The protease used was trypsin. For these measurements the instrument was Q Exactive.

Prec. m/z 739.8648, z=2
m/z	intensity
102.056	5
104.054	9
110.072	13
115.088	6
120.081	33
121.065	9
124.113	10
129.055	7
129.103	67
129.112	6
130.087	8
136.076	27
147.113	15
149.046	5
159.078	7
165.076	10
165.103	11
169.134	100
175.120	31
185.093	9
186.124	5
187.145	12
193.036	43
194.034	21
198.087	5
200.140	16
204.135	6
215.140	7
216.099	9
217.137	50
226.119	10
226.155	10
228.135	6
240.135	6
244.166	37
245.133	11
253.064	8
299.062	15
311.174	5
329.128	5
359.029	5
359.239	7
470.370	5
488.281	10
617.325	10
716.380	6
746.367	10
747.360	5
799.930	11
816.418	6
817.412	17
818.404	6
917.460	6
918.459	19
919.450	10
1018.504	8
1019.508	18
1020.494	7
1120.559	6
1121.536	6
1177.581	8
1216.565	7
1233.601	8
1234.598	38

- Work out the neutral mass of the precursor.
  Applying (m/z − 1.00728) × 2 yields 1477.715 Da.

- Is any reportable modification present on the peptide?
  Yes; deamidation on Q9.

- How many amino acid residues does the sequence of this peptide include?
  Number of residues: 14.

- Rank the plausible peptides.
  LMGGTTTAQ(deam)EEIAR
Estimated confidence: 99%
Close rivals: none in contention

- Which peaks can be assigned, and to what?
  immonium E 102.056, immonium M 104.054, y1 175.120, int(GGT-H2O) 198.087, int(GGT) 216.099, a2 217.137, b2 245.133, y3 359.239, y4 488.281, y5 617.325, y6 746.367, y7 817.412, y8 918.459, y9 1019.508, y10 1120.559, y11 1177.581, y12-H2O 1216.565, y12 1234.598

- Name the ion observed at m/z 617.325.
  The signal at m/z 617.325 corresponds to y5, namely the last 5 residues (EEIAR), charge 1+.

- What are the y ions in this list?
  y1, y3, y4, y5, y6, y7, y8, y9, y10, y11 and y12.

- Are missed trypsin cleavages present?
  Missed sites: 0.